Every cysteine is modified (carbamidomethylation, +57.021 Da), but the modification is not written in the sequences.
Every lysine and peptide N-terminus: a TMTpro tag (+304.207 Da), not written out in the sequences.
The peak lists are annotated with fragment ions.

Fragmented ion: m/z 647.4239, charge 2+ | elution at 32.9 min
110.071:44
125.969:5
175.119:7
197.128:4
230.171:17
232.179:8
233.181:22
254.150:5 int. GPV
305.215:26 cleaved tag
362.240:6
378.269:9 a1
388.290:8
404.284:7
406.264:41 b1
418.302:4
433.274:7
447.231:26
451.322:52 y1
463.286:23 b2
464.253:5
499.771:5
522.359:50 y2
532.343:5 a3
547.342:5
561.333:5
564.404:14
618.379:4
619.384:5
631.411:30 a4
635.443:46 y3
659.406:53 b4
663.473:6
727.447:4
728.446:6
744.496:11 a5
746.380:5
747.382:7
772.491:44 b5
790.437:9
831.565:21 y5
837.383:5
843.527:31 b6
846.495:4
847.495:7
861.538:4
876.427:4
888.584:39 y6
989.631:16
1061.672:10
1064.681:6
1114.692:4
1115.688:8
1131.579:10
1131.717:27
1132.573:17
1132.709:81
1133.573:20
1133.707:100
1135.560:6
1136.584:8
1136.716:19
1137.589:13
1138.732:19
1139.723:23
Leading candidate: TGPVLAK (confidence 98%)
Modified residues: only the fixed ones | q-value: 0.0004 | Source protein: Bridging integrator 3 (BIN3, Q9NQY0) | Protein's organism: Homo sapiens | Stretches of unproven order: P3-V4

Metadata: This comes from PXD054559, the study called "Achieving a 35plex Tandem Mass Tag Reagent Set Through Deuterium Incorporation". Sample origin: Homo sapiens. Sample conditions: material: cells. Protease for the digest: trypsin. Fragmentation was done with HCD.